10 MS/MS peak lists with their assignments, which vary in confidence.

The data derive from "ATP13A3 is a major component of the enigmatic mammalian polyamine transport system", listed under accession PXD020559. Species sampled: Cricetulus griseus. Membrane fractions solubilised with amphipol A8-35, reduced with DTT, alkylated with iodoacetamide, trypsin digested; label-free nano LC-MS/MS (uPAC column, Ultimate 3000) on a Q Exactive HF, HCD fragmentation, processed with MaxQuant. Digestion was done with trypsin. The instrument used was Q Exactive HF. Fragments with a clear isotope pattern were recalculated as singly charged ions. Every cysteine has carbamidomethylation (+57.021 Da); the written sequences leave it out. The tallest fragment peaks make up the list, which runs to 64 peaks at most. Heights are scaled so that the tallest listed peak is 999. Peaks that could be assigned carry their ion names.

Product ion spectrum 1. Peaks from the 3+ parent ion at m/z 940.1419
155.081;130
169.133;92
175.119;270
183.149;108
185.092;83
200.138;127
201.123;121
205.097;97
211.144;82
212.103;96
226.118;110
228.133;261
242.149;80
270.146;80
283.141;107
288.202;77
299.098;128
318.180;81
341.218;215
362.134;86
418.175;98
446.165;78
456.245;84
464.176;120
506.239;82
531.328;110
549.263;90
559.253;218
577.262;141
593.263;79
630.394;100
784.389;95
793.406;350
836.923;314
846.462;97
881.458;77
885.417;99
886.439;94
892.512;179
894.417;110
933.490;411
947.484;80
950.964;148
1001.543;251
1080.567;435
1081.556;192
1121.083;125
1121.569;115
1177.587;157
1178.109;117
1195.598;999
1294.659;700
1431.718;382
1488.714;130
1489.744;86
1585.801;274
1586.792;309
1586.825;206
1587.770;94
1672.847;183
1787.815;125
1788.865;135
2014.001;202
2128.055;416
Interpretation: unassigned
Precursor neutral mass: 2817.404 Da

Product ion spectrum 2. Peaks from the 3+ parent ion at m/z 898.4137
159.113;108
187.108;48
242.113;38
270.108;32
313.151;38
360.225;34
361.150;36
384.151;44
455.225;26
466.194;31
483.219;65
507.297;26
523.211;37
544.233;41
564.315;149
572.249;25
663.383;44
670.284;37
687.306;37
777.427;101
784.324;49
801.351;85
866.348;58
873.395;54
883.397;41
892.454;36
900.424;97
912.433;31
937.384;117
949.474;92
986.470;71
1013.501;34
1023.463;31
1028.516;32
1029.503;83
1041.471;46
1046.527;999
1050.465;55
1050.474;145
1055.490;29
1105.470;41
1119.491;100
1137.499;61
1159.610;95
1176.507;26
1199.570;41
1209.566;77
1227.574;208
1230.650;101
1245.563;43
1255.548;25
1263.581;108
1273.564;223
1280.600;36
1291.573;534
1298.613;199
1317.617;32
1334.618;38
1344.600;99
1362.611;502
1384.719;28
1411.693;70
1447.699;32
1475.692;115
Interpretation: unidentified
Precursor neutral mass: 2692.219 Da

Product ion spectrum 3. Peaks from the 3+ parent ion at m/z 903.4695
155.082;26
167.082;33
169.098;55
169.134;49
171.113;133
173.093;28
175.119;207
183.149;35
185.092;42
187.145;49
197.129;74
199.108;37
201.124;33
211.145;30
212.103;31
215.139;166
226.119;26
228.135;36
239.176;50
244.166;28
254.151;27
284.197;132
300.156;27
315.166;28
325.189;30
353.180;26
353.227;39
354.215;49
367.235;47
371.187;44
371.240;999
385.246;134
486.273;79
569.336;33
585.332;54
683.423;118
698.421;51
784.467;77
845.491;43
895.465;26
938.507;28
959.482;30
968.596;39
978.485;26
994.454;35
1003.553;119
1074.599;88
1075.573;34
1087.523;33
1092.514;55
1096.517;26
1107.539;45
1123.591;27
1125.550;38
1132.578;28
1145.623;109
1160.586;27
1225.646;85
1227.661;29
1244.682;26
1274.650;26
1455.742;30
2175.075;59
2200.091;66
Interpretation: unknown
Precursor neutral mass: 2707.387 Da

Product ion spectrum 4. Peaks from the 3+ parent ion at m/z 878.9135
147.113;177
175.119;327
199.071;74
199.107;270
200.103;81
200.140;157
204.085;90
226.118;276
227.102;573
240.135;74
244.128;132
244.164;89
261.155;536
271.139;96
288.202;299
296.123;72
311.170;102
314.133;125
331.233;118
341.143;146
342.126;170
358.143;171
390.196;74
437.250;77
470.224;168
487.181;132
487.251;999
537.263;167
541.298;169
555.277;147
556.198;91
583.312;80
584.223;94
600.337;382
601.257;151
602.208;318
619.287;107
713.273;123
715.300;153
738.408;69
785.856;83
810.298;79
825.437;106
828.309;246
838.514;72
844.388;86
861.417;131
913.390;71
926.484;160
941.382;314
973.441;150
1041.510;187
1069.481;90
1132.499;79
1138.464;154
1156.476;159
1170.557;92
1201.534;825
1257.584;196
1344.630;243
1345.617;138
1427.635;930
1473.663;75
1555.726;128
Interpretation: no confident match
Precursor neutral mass: 2633.719 Da

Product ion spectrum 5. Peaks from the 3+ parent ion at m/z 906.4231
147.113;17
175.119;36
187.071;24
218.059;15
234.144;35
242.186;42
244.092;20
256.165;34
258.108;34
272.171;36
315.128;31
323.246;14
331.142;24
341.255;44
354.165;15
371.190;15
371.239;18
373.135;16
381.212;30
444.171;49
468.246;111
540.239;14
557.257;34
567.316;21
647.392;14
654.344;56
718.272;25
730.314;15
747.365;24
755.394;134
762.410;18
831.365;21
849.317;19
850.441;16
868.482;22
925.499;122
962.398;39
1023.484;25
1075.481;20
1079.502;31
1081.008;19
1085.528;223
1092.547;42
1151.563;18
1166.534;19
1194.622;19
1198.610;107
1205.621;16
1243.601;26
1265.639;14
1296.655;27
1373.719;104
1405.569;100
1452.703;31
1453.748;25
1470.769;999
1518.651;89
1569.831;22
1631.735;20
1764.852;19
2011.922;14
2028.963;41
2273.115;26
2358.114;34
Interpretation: unassigned
Precursor neutral mass: 2716.247 Da

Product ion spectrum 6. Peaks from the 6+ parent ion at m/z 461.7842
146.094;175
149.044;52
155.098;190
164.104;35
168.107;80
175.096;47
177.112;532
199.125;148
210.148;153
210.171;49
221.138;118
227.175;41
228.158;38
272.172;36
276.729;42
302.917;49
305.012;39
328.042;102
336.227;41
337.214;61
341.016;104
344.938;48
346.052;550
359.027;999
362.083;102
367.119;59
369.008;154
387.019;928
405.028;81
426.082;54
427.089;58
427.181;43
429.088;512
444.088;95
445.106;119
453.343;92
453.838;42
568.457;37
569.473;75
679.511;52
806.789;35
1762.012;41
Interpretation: none found
Precursor neutral mass: 2764.662 Da

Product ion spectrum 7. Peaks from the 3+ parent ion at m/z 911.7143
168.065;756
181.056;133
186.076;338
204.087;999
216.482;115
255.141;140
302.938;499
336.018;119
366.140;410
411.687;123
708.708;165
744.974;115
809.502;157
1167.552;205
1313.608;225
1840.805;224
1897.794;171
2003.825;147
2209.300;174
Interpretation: no peptide assigned
Precursor neutral mass: 2732.121 Da

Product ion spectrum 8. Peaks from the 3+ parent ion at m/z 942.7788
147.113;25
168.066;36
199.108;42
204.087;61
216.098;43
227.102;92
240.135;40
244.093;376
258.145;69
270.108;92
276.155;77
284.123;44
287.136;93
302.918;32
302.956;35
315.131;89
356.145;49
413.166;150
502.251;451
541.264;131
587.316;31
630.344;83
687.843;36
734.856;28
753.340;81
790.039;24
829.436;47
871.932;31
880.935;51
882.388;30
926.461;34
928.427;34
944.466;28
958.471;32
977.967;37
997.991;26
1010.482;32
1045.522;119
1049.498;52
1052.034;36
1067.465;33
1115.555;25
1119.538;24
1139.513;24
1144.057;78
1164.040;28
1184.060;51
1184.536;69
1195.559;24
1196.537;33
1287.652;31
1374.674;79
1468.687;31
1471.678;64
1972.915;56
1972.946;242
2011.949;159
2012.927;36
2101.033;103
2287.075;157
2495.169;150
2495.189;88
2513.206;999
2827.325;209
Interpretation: unassigned
Precursor neutral mass: 2825.315 Da

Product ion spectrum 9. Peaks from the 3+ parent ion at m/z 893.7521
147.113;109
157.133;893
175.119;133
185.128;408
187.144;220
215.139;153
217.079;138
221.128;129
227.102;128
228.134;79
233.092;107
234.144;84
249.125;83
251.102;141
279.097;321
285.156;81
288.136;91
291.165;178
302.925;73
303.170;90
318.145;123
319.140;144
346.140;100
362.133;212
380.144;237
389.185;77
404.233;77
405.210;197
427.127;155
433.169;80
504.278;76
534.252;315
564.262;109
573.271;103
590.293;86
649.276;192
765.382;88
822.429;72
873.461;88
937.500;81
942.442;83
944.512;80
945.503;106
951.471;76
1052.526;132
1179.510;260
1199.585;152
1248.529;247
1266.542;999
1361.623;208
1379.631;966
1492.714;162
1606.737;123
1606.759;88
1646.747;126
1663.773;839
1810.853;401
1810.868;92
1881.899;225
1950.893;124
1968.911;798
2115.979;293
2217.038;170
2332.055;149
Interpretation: no peptide assigned
Precursor neutral mass: 2678.234 Da

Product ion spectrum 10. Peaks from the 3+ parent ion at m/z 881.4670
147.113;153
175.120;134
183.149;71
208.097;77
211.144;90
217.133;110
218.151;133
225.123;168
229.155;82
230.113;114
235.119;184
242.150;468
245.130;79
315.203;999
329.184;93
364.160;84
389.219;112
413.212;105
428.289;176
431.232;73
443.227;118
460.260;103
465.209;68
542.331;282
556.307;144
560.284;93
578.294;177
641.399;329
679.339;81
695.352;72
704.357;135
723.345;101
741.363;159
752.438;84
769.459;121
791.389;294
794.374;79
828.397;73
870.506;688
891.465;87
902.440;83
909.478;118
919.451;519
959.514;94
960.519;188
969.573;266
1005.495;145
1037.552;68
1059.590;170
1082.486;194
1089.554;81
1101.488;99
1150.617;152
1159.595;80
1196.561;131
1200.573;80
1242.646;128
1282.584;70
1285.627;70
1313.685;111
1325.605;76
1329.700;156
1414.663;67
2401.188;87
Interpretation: unidentified
Precursor neutral mass: 2641.379 Da